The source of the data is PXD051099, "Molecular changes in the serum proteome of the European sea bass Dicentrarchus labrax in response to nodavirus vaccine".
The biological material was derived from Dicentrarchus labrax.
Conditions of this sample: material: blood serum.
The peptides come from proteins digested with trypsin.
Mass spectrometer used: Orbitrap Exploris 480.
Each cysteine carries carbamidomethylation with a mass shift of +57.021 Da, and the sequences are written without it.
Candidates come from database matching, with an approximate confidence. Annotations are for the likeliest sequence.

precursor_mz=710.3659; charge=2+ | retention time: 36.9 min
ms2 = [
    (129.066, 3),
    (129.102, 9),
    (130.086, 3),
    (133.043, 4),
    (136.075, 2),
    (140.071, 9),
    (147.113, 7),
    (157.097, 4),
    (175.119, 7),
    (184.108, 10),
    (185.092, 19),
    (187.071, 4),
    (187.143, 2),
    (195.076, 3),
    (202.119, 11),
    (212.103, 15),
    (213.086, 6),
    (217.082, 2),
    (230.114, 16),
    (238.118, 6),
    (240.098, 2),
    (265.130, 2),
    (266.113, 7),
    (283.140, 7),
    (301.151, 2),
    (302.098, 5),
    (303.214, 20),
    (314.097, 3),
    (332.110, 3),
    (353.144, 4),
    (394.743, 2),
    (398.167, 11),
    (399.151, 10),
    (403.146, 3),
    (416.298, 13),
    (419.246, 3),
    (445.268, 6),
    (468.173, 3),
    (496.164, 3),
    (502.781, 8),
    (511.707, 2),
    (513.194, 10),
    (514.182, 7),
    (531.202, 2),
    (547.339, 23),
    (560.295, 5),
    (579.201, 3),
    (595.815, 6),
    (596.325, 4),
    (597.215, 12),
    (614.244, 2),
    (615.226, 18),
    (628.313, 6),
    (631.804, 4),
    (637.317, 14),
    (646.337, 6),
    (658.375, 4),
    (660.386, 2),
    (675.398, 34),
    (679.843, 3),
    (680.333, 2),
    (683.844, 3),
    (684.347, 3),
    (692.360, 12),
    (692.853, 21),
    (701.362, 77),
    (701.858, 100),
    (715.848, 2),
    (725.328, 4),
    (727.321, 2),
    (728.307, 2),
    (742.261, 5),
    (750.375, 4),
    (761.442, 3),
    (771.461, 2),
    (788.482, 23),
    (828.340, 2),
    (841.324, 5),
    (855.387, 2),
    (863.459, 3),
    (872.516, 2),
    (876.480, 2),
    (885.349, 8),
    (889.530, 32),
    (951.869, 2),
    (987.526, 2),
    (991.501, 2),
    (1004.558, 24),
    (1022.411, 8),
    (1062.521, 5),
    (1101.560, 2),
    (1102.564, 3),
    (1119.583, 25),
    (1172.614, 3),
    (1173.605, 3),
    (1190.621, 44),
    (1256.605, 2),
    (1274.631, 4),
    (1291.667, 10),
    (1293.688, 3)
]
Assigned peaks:
- 129.102: y1-H2O
- 130.086: y1-NH3
- 147.113: y1
- 187.071: internal-AD
- 202.119: a2
- 212.103: b2-H2O
- 213.086: b2-NH3
- 217.082: internal-DT
- 230.114: b2
- 283.140: b3-H2O
- 301.151: b3
- 302.098: internal-ADD
- 303.214: y2
- 314.097: internal-DDT-H2O
- 332.110: internal-DDT
- 394.743: y6²⁺
- 398.167: b4-H2O
- 399.151: b4-NH3
- 403.146: internal-TADD
- 416.298: y3
- 445.268: y7²⁺
- 502.781: y8²⁺
- 513.194: b5-H2O
- 514.182: b5-NH3
- 531.202: b5
- 547.339: y4
- 560.295: y9²⁺
- 595.815: y10²⁺
- 614.244: b6-H2O
- 615.226: b6-NH3
- 628.313: b11-H2O²⁺
- 637.317: b11²⁺
- 646.337: y11²⁺
- 658.375: y5-NH3
- 675.398: y5
- 701.362: precursor-H2O²⁺
- 701.858: precursor-NH3²⁺
- 727.321: b7-H2O
- 728.307: b7-NH3
- 771.461: y6-NH3
- 788.482: y6
- 855.387: b8-H2O
- 889.530: y7
- 987.526: y8-NH3
- 1004.558: y8
- 1102.564: y9-NH3
- 1119.583: y9
- 1172.614: y10-H2O
- 1190.621: y10
- 1256.605: b11-NH3
- 1274.631: y11-NH3
- 1291.667: y11
Proposed peptide: QTADDTLQMIRK (confidence 0.99)
Mods: none
Molecular formula: C58H102N18O21S
Theoretical neutral mass: 1418.7188 Da
Share of listed intensity explained: 74%
Bond coverage: 11 of 11
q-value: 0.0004
Peptide ends: one end was not made by the enzyme